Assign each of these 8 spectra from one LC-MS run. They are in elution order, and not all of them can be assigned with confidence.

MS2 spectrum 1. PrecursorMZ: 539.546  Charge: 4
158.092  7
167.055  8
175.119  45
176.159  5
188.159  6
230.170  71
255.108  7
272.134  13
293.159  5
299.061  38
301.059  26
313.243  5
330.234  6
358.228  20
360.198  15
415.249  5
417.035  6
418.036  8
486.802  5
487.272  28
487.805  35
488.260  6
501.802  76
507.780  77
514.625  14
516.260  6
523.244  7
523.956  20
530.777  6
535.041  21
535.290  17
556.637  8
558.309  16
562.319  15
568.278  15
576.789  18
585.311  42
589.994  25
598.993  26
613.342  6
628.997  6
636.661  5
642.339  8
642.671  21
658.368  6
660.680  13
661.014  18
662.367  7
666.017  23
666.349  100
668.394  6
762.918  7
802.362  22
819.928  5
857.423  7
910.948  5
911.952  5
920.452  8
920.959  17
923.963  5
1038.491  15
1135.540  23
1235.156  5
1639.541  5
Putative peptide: [+229.1629]-QEASK[+229.1629]PPRGC[+57.0215]PQANR at M+1
How sure: 99%
Assignments:
158.092  7 (y1-NH3)
167.055  8 (n/a)
175.119  45 (y1)
176.159  5 (n/a)
188.159  6 (n/a)
230.170  71 (intact tag)
255.108  7 (n/a)
272.134  13 (y2-NH3)
293.159  5 (y5^2)
299.061  38 (n/a)
301.059  26 (n/a)
313.243  5 (n/a)
330.234  6 (a1)
358.228  20 (b1)
360.198  15 (y3)
415.249  5 (n/a)
417.035  6 (n/a)
418.036  8 (n/a)
486.802  5 (n/a)
487.272  28 (b2)
487.805  35 (n/a)
488.260  6 (y4)
501.802  76 (b5^2)
507.780  77 (n/a)
514.625  14 (n/a)
516.260  6 (n/a)
523.244  7 (n/a)
523.956  20 (b10^3)
530.777  6 (n/a)
535.041  21 (parent-NH3^4)
535.290  17 (parent-NH3^4 M+1)
556.637  8 (y13^3)
558.309  16 (b3)
562.319  15 (n/a)
568.278  15 (y5-NH3)
576.789  18 (y10^2)
585.311  42 (y5)
589.994  25 (n/a)
598.993  26 (b12^3)
613.342  6 (n/a)
628.997  6 (n/a)
636.661  5 (n/a)
642.339  8 (n/a)
642.671  21 (n/a)
658.368  6 (n/a)
660.680  13 (n/a)
661.014  18 (n/a)
662.367  7 (n/a)
666.017  23 (n/a)
666.349  100 (n/a)
668.394  6 (b8-NH3^2)
762.918  7 (n/a)
802.362  22 (y7)
819.928  5 (n/a)
857.423  7 (n/a)
910.948  5 (n/a)
911.952  5 (n/a)
920.452  8 (n/a)
920.959  17 (n/a)
923.963  5 (n/a)
1038.491  15 (y9-NH3)
1135.540  23 (y10-NH3)
1235.156  5 (n/a)
1639.541  5 (n/a)

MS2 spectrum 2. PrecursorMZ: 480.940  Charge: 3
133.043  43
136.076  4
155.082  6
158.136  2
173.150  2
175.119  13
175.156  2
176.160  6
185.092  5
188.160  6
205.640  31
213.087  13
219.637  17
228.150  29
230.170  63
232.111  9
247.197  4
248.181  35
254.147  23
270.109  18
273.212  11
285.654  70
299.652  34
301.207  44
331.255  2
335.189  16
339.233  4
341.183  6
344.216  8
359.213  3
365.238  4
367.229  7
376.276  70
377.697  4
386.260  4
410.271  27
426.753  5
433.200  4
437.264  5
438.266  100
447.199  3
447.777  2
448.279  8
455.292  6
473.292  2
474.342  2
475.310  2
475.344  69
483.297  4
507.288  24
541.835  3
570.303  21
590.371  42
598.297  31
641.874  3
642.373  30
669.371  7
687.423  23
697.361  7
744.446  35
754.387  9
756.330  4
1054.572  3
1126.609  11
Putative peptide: [+229.1629]-AHC[+57.0215]VGPDVK[+229.1629]
How sure: 99%
Assignments:
133.043  43 (immonium C(cam))
136.076  4 (n/a)
155.082  6 (internal GP)
158.136  2 (n/a)
173.150  2 (n/a)
175.119  13 (n/a)
175.156  2 (n/a)
176.160  6 (n/a)
185.092  5 (internal PD-CO)
188.160  6 (n/a)
205.640  31 (n/a)
213.087  13 (internal PD)
219.637  17 (b2^2)
228.150  29 (n/a)
230.170  63 (intact tag)
232.111  9 (n/a)
247.197  4 (n/a)
248.181  35 (n/a)
254.147  23 (n/a)
270.109  18 (internal GPD)
273.212  11 (a1)
285.654  70 (n/a)
299.652  34 (b3^2)
301.207  44 (b1)
331.255  2 (n/a)
335.189  16 (y7^3)
339.233  4 (n/a)
341.183  6 (n/a)
344.216  8 (y4^2)
359.213  3 (n/a)
365.238  4 (n/a)
367.229  7 (n/a)
376.276  70 (y1)
377.697  4 (b5^2)
386.260  4 (n/a)
410.271  27 (a2)
426.753  5 (n/a)
433.200  4 (n/a)
437.264  5 (n/a)
438.266  100 (b2)
447.199  3 (n/a)
447.777  2 (n/a)
448.279  8 (n/a)
455.292  6 (n/a)
473.292  2 (n/a)
474.342  2 (n/a)
475.310  2 (n/a)
475.344  69 (y2)
483.297  4 (n/a)
507.288  24 (n/a)
541.835  3 (n/a)
570.303  21 (a3)
590.371  42 (y3)
598.297  31 (b3)
641.874  3 (n/a)
642.373  30 (n/a)
669.371  7 (a4)
687.423  23 (y4)
697.361  7 (b4)
744.446  35 (y5)
754.387  9 (b5)
756.330  4 (n/a)
1054.572  3 (n/a)
1126.609  11 (n/a)

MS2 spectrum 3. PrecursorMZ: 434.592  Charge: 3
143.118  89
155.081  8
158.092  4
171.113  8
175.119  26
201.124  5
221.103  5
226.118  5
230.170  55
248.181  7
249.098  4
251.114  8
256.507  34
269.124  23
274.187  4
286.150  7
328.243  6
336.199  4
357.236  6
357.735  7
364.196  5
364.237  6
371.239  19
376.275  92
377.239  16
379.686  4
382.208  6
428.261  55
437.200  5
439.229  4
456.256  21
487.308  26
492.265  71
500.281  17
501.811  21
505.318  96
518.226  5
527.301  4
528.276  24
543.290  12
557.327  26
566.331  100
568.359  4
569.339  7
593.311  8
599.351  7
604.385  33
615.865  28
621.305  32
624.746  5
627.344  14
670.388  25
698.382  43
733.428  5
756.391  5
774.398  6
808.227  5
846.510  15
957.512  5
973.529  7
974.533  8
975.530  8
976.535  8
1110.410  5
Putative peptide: AVERLEVEK[+229.1629]
How sure: 99%
Assignments:
143.118  89 (a2)
155.081  8 (n/a)
158.092  4 (n/a)
171.113  8 (b2)
175.119  26 (n/a)
201.124  5 (n/a)
221.103  5 (n/a)
226.118  5 (n/a)
230.170  55 (intact tag)
248.181  7 (n/a)
249.098  4 (n/a)
251.114  8 (n/a)
256.507  34 (n/a)
269.124  23 (n/a)
274.187  4 (n/a)
286.150  7 (internal ER)
328.243  6 (n/a)
336.199  4 (n/a)
357.236  6 (n/a)
357.735  7 (n/a)
364.196  5 (n/a)
364.237  6 (n/a)
371.239  19 (n/a)
376.275  92 (y1)
377.239  16 (n/a)
379.686  4 (n/a)
382.208  6 (n/a)
428.261  55 (a4)
437.200  5 (n/a)
439.229  4 (b4-NH3)
456.256  21 (b4)
487.308  26 (y2-H2O)
492.265  71 (n/a)
500.281  17 (n/a)
501.811  21 (y6^2)
505.318  96 (y2)
518.226  5 (n/a)
527.301  4 (n/a)
528.276  24 (internal ERLE)
543.290  12 (n/a)
557.327  26 (y7-H2O^2)
566.331  100 (y7^2)
568.359  4 (n/a)
569.339  7 (b5)
593.311  8 (n/a)
599.351  7 (n/a)
604.385  33 (y3)
615.865  28 (y8^2)
621.305  32 (n/a)
624.746  5 (n/a)
627.344  14 (n/a)
670.388  25 (a6)
698.382  43 (b6)
733.428  5 (y4)
756.391  5 (n/a)
774.398  6 (n/a)
808.227  5 (n/a)
846.510  15 (y5)
957.512  5 (n/a)
973.529  7 (n/a)
974.533  8 (n/a)
975.530  8 (n/a)
976.535  8 (n/a)
1110.410  5 (n/a)

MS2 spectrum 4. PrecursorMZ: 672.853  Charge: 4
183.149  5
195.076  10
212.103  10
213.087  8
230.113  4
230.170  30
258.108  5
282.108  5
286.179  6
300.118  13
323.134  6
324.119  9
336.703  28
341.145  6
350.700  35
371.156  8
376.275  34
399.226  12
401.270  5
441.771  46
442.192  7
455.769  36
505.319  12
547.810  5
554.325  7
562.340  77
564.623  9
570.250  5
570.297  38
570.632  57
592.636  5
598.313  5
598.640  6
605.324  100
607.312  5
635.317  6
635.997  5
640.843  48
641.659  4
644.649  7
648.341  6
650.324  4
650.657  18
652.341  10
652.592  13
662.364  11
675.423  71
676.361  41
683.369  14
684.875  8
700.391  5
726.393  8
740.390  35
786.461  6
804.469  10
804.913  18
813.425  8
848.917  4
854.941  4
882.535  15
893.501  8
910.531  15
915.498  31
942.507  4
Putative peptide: [+229.1629]-GRQEPIPSDAAQEM[+15.9949]QELGEK[+229.1629] at M+1
How sure: 90%
Assignments:
183.149  5 (n/a)
195.076  10 (n/a)
212.103  10 (n/a)
213.087  8 (n/a)
230.113  4 (internal QE-CO)
230.170  30 (intact tag)
258.108  5 (internal QE)
282.108  5 (internal PSD-H2O)
286.179  6 (b3^2)
300.118  13 (internal PSD)
323.134  6 (n/a)
324.119  9 (n/a)
336.703  28 (n/a)
341.145  6 (n/a)
350.700  35 (b4^2)
371.156  8 (internal PSDA)
376.275  34 (y1)
399.226  12 (b5^2)
401.270  5 (n/a)
441.771  46 (n/a)
442.192  7 (internal PSDAA)
455.769  36 (b6^2)
505.319  12 (y2)
547.810  5 (b8^2)
554.325  7 (b3-NH3)
562.340  77 (y3)
564.623  9 (n/a)
570.250  5 (internal PSDAAQ)
570.297  38 (n/a)
570.632  57 (n/a)
592.636  5 (n/a)
598.313  5 (n/a)
598.640  6 (n/a)
605.324  100 (b9^2)
607.312  5 (n/a)
635.317  6 (n/a)
635.997  5 (n/a)
640.843  48 (b10^2)
641.659  4 (n/a)
644.649  7 (n/a)
648.341  6 (n/a)
650.324  4 (n/a)
650.657  18 (n/a)
652.341  10 (n/a)
652.592  13 (n/a)
662.364  11 (n/a)
675.423  71 (y4)
676.361  41 (b11^2)
683.369  14 (b4-NH3)
684.875  8 (n/a)
700.391  5 (b4)
726.393  8 (n/a)
740.390  35 (b12^2)
786.461  6 (y5-H2O)
804.469  10 (y5)
804.913  18 (b13^2)
813.425  8 (n/a)
848.917  4 (n/a)
854.941  4 (n/a)
882.535  15 (a6)
893.501  8 (b6-NH3)
910.531  15 (b6)
915.498  31 (y6-NH3)
942.507  4 (n/a)

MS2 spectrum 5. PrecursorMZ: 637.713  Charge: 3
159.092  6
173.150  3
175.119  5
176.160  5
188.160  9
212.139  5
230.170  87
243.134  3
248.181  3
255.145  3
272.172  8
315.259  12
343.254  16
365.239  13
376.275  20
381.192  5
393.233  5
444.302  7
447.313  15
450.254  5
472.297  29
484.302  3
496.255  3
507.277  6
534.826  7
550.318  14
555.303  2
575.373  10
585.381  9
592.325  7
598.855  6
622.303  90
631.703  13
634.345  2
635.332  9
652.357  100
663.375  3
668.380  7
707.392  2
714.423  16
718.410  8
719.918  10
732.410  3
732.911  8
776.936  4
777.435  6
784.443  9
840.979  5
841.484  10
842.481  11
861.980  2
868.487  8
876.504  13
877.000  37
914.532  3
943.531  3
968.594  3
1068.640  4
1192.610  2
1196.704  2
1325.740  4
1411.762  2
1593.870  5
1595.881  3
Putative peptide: [+229.1629]-LELQEGPEK[+229.1629]PRR at M+1
How sure: 35%
Next best: [+229.1629]-LELEQGPEK[+229.1629]PRR at M+1, probability 30%
These differ by one swap of neighbours.
Assignments, taking the likeliest candidate:
159.092  6 (n/a)
173.150  3 (n/a)
175.119  5 (y1)
176.160  5 (n/a)
188.160  9 (n/a)
212.139  5 (n/a)
230.170  87 (intact tag)
243.134  3 (n/a)
248.181  3 (n/a)
255.145  3 (n/a)
272.172  8 (n/a)
315.259  12 (a1)
343.254  16 (b1)
365.239  13 (n/a)
376.275  20 (n/a)
381.192  5 (n/a)
393.233  5 (n/a)
444.302  7 (a2)
447.313  15 (n/a)
450.254  5 (n/a)
472.297  29 (b2)
484.302  3 (n/a)
496.255  3 (n/a)
507.277  6 (n/a)
534.826  7 (y7^2)
550.318  14 (n/a)
555.303  2 (n/a)
575.373  10 (n/a)
585.381  9 (b3)
592.325  7 (n/a)
598.855  6 (n/a)
622.303  90 (n/a)
631.703  13 (parent-NH3^3)
634.345  2 (n/a)
635.332  9 (n/a)
652.357  100 (n/a)
663.375  3 (y9^2)
668.380  7 (n/a)
707.392  2 (n/a)
714.423  16 (n/a)
718.410  8 (n/a)
719.918  10 (y10^2)
732.410  3 (n/a)
732.911  8 (n/a)
776.936  4 (n/a)
777.435  6 (n/a)
784.443  9 (y11^2)
840.979  5 (n/a)
841.484  10 (n/a)
842.481  11 (b5)
861.980  2 (n/a)
868.487  8 (n/a)
876.504  13 (n/a)
877.000  37 (n/a)
914.532  3 (n/a)
943.531  3 (n/a)
968.594  3 (n/a)
1068.640  4 (y7)
1192.610  2 (n/a)
1196.704  2 (n/a)
1325.740  4 (y9)
1411.762  2 (n/a)
1593.870  5 (n/a)
1595.881  3 (n/a)

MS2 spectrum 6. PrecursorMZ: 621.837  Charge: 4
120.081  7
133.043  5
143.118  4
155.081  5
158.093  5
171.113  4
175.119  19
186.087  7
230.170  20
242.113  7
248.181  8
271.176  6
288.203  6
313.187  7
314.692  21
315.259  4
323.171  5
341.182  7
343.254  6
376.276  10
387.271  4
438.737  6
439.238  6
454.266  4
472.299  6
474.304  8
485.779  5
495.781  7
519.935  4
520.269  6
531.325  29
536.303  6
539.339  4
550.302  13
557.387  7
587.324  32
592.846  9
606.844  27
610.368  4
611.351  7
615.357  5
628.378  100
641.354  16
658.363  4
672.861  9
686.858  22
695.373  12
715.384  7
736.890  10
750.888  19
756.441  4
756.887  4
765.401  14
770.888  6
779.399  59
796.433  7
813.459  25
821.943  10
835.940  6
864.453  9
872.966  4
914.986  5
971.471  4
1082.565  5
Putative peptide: [+229.1629]-LEDAGVRELC[+57.0215]QGLGQPGSVLR at M+1
How sure: 99%
Assignments:
120.081  7 (n/a)
133.043  5 (immonium C(cam))
143.118  4 (internal GL-CO)
155.081  5 (internal PG)
158.093  5 (y1-NH3)
171.113  4 (internal GL)
175.119  19 (y1)
186.087  7 (internal QG)
230.170  20 (intact tag)
242.113  7 (internal PGS)
248.181  8 (n/a)
271.176  6 (y2-NH3)
288.203  6 (y2)
313.187  7 (n/a)
314.692  21 (y6^2)
315.259  4 (a1)
323.171  5 (n/a)
341.182  7 (internal PGSV)
343.254  6 (b1)
376.276  10 (n/a)
387.271  4 (y3)
438.737  6 (n/a)
439.238  6 (n/a)
454.266  4 (internal PGSVL)
472.299  6 (b2)
474.304  8 (y4)
485.779  5 (b7^2)
495.781  7 (n/a)
519.935  4 (n/a)
520.269  6 (n/a)
531.325  29 (y5)
536.303  6 (n/a)
539.339  4 (n/a)
550.302  13 (b8^2)
557.387  7 (n/a)
587.324  32 (b3)
592.846  9 (n/a)
606.844  27 (b9^2)
610.368  4 (y6-H2O)
611.351  7 (y6-NH3)
615.357  5 (n/a)
628.378  100 (y6)
641.354  16 (n/a)
658.363  4 (b4)
672.861  9 (n/a)
686.858  22 (b10^2)
695.373  12 (n/a)
715.384  7 (b5)
736.890  10 (n/a)
750.888  19 (b11^2)
756.441  4 (y7)
756.887  4 (n/a)
765.401  14 (n/a)
770.888  6 (b12-NH3^2)
779.399  59 (b12^2)
796.433  7 (b6-H2O)
813.459  25 (y8)
821.943  10 (n/a)
835.940  6 (b13^2)
864.453  9 (b14^2)
872.966  4 (n/a)
914.986  5 (n/a)
971.471  4 (n/a)
1082.565  5 (b8-NH3)

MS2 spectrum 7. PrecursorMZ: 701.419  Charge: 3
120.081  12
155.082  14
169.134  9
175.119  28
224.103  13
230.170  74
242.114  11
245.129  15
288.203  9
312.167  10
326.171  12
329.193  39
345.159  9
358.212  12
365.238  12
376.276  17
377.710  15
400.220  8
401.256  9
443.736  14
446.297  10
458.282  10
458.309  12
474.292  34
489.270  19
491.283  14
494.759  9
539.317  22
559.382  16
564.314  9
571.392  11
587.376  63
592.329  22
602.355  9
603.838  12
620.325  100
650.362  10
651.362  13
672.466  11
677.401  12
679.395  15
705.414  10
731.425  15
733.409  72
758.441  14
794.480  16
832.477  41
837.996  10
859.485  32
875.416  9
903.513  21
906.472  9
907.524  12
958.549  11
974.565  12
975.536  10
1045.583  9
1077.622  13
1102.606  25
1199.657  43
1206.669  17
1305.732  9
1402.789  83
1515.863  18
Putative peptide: unidentified

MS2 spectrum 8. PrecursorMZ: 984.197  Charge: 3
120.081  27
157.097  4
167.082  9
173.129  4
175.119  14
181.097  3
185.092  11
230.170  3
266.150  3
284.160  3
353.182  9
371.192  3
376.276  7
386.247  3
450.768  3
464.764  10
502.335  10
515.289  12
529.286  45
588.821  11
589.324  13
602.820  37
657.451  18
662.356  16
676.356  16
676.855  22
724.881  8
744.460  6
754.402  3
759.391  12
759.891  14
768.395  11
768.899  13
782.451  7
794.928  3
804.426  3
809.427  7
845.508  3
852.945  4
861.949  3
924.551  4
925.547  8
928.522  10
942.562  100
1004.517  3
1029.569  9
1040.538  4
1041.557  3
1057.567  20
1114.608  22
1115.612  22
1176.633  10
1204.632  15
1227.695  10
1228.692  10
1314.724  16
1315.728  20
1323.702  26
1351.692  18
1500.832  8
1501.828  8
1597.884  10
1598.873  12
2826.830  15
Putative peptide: [+229.1629]-RQWVEEFFPSVSLGDPTLETLLR at M+2
How sure: 99%
Assignments:
120.081  27 (immonium F)
157.097  4 (internal PS-CO)
167.082  9 (internal PS-H2O)
173.129  4 (n/a)
175.119  14 (y1)
181.097  3 (n/a)
185.092  11 (internal PS)
230.170  3 (intact tag)
266.150  3 (internal PSV-H2O)
284.160  3 (internal PSV)
353.182  9 (n/a)
371.192  3 (internal PSVS)
376.276  7 (n/a)
386.247  3 (n/a)
450.768  3 (n/a)
464.764  10 (b5^2)
502.335  10 (y4)
515.289  12 (n/a)
529.286  45 (b6^2)
588.821  11 (n/a)
589.324  13 (n/a)
602.820  37 (b7^2)
657.451  18 (n/a)
662.356  16 (n/a)
676.356  16 (b8^2)
676.855  22 (b8^2 M+1)
724.881  8 (b9^2)
744.460  6 (y6)
754.402  3 (n/a)
759.391  12 (b10-H2O^2)
759.891  14 (b10-NH3^2)
768.395  11 (b10^2)
768.899  13 (b10^2 M+1)
782.451  7 (b4-NH3)
794.928  3 (n/a)
804.426  3 (n/a)
809.427  7 (n/a)
845.508  3 (y7)
852.945  4 (n/a)
861.949  3 (n/a)
924.551  4 (y8-H2O)
925.547  8 (y8-H2O M+1)
928.522  10 (b5)
942.562  100 (y8)
1004.517  3 (n/a)
1029.569  9 (a6)
1040.538  4 (b6-NH3)
1041.557  3 (n/a)
1057.567  20 (b6)
1114.608  22 (y10)
1115.612  22 (y10 M+1)
1176.633  10 (a7)
1204.632  15 (b7)
1227.695  10 (y11)
1228.692  10 (y11 M+1)
1314.724  16 (y12)
1315.728  20 (y12 M+1)
1323.702  26 (a8)
1351.692  18 (b8)
1500.832  8 (y14)
1501.828  8 (y14 M+1)
1597.884  10 (y15)
1598.873  12 (y15 M+1)
2826.830  15 (n/a)

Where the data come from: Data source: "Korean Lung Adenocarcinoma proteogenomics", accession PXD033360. Sample origin: Homo sapiens. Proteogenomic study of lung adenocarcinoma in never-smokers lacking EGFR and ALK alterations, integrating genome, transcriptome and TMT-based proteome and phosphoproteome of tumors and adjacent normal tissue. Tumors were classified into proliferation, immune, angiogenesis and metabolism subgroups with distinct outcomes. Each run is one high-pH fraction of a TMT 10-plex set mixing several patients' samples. Enzymatic digestion was performed using trypsin. Acquired on Q Exactive with HCD.